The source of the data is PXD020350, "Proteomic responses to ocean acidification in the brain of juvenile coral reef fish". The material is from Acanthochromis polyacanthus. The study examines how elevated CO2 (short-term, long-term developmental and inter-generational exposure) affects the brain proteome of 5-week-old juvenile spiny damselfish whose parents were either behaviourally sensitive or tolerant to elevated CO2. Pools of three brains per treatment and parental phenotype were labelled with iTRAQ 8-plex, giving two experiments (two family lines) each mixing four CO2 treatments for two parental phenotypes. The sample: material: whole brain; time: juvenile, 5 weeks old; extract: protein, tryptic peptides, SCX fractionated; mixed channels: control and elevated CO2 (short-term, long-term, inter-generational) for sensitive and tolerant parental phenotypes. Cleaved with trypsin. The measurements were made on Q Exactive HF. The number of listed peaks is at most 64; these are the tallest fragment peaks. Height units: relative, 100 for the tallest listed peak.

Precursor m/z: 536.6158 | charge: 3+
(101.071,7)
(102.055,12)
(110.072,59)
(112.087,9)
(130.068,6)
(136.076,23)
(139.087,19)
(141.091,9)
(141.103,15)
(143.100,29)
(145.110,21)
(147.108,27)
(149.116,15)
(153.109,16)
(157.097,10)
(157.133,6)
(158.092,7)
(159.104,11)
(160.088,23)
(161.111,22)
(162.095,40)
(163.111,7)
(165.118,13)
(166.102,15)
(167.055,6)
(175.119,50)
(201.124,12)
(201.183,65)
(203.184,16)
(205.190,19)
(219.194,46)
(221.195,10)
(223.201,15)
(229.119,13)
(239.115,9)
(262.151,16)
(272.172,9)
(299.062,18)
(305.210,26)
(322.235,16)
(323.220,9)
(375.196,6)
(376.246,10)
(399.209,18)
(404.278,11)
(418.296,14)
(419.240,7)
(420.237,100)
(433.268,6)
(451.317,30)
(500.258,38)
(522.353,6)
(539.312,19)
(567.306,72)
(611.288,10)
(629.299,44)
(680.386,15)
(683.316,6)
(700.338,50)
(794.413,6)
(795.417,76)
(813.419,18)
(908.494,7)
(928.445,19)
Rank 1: (itraq8)-DFLDLAETHSR - 99%
PTMs: an iTRAQ 8-plex tag on the N-terminus
Theoretical neutral mass: 1606.8258 Da
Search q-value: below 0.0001
Residues whose order the peaks leave open: none
Annotated peaks: 102.055 is Imm-E, 110.072 is Imm-H, 112.087 is Imm-R-NH3, 158.092 is y1-NH3, 175.119 is y1, 201.124 is int(LD-CO), 229.119 is int(LD), 239.115 is int(TH), 262.151 is y2, 305.210 is tag ion, 399.209 is y3, 420.237 is b1, 500.258 is y4, 539.312 is a2, 567.306 is b2, 611.288 is y5-H2O, 629.299 is y5, 680.386 is b3, 683.316 is y6-NH3, 700.338 is y6, 795.417 is b4, 813.419 is y7, 908.494 is b5, 928.445 is y8